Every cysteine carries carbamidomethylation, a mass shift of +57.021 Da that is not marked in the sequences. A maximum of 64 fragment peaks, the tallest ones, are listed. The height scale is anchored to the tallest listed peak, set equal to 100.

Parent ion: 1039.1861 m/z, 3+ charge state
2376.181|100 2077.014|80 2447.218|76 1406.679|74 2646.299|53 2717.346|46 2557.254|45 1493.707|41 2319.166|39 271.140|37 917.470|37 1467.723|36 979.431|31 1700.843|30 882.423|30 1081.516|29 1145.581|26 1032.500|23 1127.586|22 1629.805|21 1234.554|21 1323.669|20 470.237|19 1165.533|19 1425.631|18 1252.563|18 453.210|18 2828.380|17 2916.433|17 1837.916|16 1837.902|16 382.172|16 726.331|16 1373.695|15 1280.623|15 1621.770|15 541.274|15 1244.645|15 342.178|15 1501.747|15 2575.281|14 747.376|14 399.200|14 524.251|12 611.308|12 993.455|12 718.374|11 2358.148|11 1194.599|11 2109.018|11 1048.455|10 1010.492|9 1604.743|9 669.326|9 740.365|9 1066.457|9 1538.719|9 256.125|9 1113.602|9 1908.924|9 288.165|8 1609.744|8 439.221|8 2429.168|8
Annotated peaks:
2376.181	y22
2447.218	y23
1406.679	b28^2
2646.299	y25
2717.346	y26
2557.254	y24-18
2319.166	y21
271.140	b3
917.470	y8
1700.843	y15
1145.581	y10
1032.500	y9
1127.586	y10-18
1629.805	y14
1323.669	y25^2
470.237	b5
453.210	b5-17
2828.380	y27-17
2916.433	y28
1837.902	y16
382.172	b4-17
1373.695	y12
541.274	b6
1244.645	y11
342.178	internal-AQAA
1501.747	y13
2575.281	y24
399.200	b4
524.251	b6-17
718.374	y6
2358.148	y22-18
2109.018	y19
1010.492	y18-18^2
669.326	b7
740.365	b8
1908.924	y17
Candidates, best first:
* AQAQAAQAGPLAEAHAQQEVLDAQTELAER | 0.99
Mods: none
Elemental formula: C130H211N41O48
Error: +1.1 ppm
Source protein: SPFH domain / Band 7 family protein (SRIMR7_17905, A0ABY3Z2F7)
Taxon: Streptomyces rimosus
Measured neutral mass: 3114.536 Da
Order taken from the database: A1-Q2, P10-L11, A12-E13, A23-Q24, T25-A28, E29-R30

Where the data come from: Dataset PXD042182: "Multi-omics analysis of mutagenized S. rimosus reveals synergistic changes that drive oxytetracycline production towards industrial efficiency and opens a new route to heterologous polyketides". Source species: Streptomyces rimosus subsp. rimosus. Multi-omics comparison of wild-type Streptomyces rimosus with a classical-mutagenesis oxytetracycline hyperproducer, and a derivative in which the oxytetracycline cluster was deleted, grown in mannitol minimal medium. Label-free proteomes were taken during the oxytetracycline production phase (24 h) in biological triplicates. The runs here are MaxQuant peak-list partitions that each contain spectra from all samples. Conditions of this sample: material: cells. Proteins were subjected to digestion with trypsin. Spectra were acquired on Q Exactive HF. Peaks come from MaxQuant's processed lists, in which most multiply charged fragments are given as 1+.